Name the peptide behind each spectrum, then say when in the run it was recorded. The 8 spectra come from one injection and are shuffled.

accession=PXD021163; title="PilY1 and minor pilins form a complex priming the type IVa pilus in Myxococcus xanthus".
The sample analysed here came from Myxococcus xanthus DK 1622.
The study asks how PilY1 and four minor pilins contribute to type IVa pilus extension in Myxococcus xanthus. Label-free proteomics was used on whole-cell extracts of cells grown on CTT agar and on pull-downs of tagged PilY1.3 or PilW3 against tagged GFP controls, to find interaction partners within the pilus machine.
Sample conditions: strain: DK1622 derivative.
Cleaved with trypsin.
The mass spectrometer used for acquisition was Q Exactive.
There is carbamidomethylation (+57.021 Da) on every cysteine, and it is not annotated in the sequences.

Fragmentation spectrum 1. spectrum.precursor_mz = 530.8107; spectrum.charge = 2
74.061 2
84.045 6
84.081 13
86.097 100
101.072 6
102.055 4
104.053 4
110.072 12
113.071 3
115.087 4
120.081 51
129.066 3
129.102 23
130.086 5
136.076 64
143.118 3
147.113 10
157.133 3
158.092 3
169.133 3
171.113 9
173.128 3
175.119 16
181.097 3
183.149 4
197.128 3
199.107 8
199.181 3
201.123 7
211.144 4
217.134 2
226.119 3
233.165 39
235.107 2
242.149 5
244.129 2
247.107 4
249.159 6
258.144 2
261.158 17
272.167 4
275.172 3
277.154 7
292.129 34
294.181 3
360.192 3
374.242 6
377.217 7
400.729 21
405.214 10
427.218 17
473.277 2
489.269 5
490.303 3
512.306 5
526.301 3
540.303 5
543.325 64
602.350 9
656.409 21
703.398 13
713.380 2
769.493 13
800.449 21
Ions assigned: L/I immonium = 86.097, y5 = 543.325, Y immonium = 136.076, b3 = 292.129, y6 = 656.409, y1 = 175.119, y7 = 769.493, b4 = 405.214, a4 = 377.217, internal YL = 277.154, internal LS = 201.123, internal YL-28 = 249.159, a2 = 101.072, y5(2+) = 272.167, internal LP-28 = 183.149, internal LP = 211.144, y5-17 = 526.301, y1-17 = 158.092, internal LS-28 = 173.128, b2 = 129.066, internal AY = 235.107
Peptide: GAYLLPLSAR
Estimated probability: 99%
Other possibilities: none close
RT (min): 63.1

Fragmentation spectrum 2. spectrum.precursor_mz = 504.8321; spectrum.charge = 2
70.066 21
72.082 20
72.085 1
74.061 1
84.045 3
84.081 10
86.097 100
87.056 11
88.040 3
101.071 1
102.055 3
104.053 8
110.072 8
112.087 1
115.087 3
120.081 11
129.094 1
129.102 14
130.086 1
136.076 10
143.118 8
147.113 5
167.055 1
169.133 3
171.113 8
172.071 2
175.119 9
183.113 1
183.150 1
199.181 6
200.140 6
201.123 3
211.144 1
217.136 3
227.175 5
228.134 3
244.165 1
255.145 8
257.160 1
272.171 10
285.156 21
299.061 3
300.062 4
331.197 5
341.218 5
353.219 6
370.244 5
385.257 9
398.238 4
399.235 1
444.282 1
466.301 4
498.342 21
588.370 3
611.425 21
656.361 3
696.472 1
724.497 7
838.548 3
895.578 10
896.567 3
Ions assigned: L/I immonium = 86.097, y5 = 611.425, b3 = 285.156, y4 = 498.342, P immonium = 70.066, N immonium = 87.056, y2 = 272.171, y8 = 895.578, y1 = 175.119, y3 = 385.257, y2-17 = 255.145, a2 = 143.118, b2 = 171.113, y6 = 724.497, internal LL-28 = 199.181, internal NL-28 = 200.140, internal NLL = 341.218, a4 = 370.244, internal LL = 227.175, b4 = 398.238, y7 = 838.548, internal NL = 228.134, internal GN = 172.071, R-17 immonium = 112.087, a3 = 257.160, internal LP-28 = 183.150, internal LP = 211.144
Peptide: IGNLLLLPR
Estimated probability: 99%
Other possibilities: none close
Looks chimeric with: RIEVLLMPDLPSK (3+), giving y1 = 147.113, y3 = 331.197, b3 = 399.235, y4 = 444.282, y6 = 656.361
RT (min): 75.2

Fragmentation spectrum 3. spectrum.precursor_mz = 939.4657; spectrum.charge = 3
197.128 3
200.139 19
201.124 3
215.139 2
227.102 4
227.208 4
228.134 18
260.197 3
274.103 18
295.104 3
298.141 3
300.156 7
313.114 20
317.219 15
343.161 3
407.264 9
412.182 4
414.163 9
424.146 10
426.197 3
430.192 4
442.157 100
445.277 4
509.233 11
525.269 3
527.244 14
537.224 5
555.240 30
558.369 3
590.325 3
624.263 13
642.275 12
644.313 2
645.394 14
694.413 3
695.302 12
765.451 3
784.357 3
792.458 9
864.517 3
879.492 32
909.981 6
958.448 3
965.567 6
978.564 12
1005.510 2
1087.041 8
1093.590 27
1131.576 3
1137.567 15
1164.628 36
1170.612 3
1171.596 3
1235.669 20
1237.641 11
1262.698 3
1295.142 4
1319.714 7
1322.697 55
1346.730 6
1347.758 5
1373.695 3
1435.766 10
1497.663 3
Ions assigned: y13 = 1322.697, y11 = 1164.628, y8 = 879.492, y10 = 1093.590, y12 = 1235.669, internal SGE = 274.103, y3 = 317.219, y6 = 645.394, y9 = 978.564, y7 = 792.458, internal GEI = 300.156, y4 = 445.277, y2 = 260.197, b10-64 = 1131.576
Peptide: M[Oxidation]AWKFSRQGSGEISAADVSFSLQGIK
Estimated probability: 90%
Other possibilities: none close
RT (min): 87.9

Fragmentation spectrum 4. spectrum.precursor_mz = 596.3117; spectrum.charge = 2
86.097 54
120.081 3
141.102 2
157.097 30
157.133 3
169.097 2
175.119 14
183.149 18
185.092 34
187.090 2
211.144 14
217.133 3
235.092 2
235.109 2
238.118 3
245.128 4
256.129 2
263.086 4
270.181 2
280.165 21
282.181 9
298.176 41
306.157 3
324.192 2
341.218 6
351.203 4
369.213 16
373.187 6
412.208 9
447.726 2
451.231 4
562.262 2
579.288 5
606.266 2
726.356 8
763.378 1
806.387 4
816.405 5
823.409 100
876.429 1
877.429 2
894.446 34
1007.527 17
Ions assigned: y6 = 823.409, L/I immonium = 86.097, b3 = 298.176, b2 = 185.092, y7 = 894.446, a2 = 157.097, b3-18 = 280.165, internal PL-28 = 183.149, y8 = 1007.527, b4 = 369.213, y1 = 175.119, internal PL = 211.144, internal PLA = 282.181, y6(2+) = 412.208, y5 = 726.356, a4 = 341.218, internal PFQ = 373.187, y4 = 579.288, y6-17 = 806.387, internal PF = 245.128, y3 = 451.231, b4-18 = 351.203, internal PF-28 = 217.133, F immonium = 120.081, y7(2+) = 447.726, internal AP = 169.097, y7-18 iso1 = 877.429, y4-17 = 562.262, a3 = 270.181, internal AP-28 = 141.102, y7-18 = 876.429
Peptide: SPLAPFQFER
Estimated probability: 99%
Other possibilities: none close
RT (min): 66.1

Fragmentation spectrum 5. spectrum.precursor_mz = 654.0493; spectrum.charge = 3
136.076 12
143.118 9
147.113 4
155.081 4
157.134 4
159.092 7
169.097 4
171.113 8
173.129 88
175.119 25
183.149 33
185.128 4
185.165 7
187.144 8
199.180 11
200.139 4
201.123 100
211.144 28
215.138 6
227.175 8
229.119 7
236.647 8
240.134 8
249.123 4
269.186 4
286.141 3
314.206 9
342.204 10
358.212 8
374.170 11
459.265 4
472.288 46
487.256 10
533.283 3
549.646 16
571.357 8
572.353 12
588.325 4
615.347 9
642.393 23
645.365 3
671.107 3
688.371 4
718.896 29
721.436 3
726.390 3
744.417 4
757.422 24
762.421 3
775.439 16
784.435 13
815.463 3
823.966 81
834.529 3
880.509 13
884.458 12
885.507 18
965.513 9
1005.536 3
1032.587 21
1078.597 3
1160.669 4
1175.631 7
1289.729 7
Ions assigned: b2 = 201.123, a2 = 173.129, y14(2+) = 823.966, y4 = 472.288, internal LP-28 = 183.149, y12(2+) = 718.896, internal LP = 211.144, y1 = 175.119, y7 = 757.422, y6 = 642.393, y9 = 1032.587, y8 = 885.507, y14(3+) = 549.646, y13(2+) = 775.439, y15(2+) = 880.509, internal LL-28 = 199.180, internal PLFE = 487.256, b3 = 314.206, internal AV-28 = 143.118, internal PLFEK = 615.347, y3-17 = 358.212, internal AV = 171.113, y4(2+) = 236.647, internal LL = 227.175, y5 = 571.357, y11 = 1289.729, y10 = 1160.669, internal PLFEKF = 762.421, y14-17(2+) = 815.463, internal DAV = 286.141, y11(2+) = 645.365
Peptide: SLLPLFEKFKDAVPSIR
Estimated probability: 99%
Other possibilities: none close
RT (min): 97.9

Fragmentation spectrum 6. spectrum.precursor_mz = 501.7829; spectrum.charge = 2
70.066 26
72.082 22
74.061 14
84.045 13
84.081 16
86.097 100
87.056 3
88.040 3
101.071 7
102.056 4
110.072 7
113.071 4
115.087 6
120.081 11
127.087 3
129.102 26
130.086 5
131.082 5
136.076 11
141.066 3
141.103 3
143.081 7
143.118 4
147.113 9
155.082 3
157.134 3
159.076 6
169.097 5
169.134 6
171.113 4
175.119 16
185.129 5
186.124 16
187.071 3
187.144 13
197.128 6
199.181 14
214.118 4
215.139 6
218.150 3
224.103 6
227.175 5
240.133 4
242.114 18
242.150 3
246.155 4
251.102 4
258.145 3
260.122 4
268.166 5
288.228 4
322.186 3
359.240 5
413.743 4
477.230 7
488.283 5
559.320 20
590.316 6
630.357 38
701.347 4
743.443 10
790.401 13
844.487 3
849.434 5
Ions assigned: L/I immonium = 86.097, y6 = 630.357, y5 = 559.320, b3-18 = 242.114, y1 = 175.119, T immonium = 74.061, E-18 immonium = 84.045, y7 = 743.443, b2 = 159.076, y4 = 488.283, y3 = 359.240, a2 = 131.082, y2 = 246.155, E immonium = 102.056, y8-18(2+) = 413.743, b3 = 260.122, y8 = 844.487, b2-18 = 141.066
Peptide: ASTLAAELAR
Estimated probability: 99%
Other possibilities: none close
RT (min): 40.1

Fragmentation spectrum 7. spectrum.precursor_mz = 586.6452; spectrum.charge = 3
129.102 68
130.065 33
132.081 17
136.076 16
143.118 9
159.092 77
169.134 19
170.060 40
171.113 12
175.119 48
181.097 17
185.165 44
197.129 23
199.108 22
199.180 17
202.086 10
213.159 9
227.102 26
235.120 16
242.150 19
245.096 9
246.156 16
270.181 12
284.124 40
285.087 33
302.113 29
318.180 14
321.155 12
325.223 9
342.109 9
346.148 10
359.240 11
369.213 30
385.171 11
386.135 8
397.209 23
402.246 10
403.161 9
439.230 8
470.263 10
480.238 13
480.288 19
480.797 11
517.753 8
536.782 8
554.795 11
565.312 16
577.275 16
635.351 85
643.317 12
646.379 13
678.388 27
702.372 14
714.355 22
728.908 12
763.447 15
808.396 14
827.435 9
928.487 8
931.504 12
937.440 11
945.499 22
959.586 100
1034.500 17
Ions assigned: y5 = 635.351, W immonium = 159.092, y1 = 175.119, internal PEG = 284.124, b2 = 302.113, y12(2+) = 678.388, internal PEGI = 397.209, y8(2+) = 480.288, Y immonium = 136.076, y6 = 763.447, y5(2+) = 318.180, y13(2+) = 728.908, internal TPEG = 385.171, b3 = 403.161, internal PVK = 325.223, y3 = 439.230
Peptide: WDTPEGIPVKPVYTR
Estimated probability: 99%
Other possibilities: none close
RT (min): 58.6

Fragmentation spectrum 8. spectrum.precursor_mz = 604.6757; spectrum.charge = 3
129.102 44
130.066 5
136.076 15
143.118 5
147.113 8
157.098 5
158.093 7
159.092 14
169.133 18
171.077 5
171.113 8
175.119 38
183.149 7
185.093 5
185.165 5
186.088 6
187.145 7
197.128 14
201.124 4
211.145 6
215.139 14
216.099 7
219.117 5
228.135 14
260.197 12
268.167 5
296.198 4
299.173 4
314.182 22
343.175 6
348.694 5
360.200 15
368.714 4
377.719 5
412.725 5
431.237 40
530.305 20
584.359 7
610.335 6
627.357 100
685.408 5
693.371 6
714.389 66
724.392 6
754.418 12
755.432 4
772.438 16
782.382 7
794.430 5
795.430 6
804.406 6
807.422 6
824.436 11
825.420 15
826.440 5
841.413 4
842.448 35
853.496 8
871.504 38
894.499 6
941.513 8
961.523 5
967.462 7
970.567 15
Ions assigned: y6 = 627.357, y7 = 714.389, internal VG-28 = 129.102, y4 = 431.237, y1 = 175.119, b8 = 871.504, y8 = 842.448, y6(2+) = 314.182, y5 = 530.305, internal PV-28 = 169.133, b7 = 772.438, y3 = 360.200, y8-17 = 825.420, b9 = 970.567, internal PV = 197.128, internal LT = 215.139, W immonium = 159.092, internal VQ = 228.135, b7-18 = 754.418, y8-18 = 824.436, b8-18 = 853.496, internal VA = 171.113, y9 = 941.513, internal QS = 216.099, y1-17 = 158.093, internal LT-28 = 187.145, b5 = 584.359, y6-17 = 610.335, internal GQ = 186.088, b2-17 = 211.145, y3-17 = 343.175, y8-18(2+) = 412.725, internal SP = 185.093, b7-18(2+) = 377.719, y7-18(2+) = 348.694, internal VA-28 = 143.118, b6 = 685.408, internal VG = 157.098, b3-17 = 268.167, b15(2+) = 755.432
Peptide: KVGWLTSVVQSPVAGQR
Estimated probability: 99%
Other possibilities: none close
RT (min): 63.5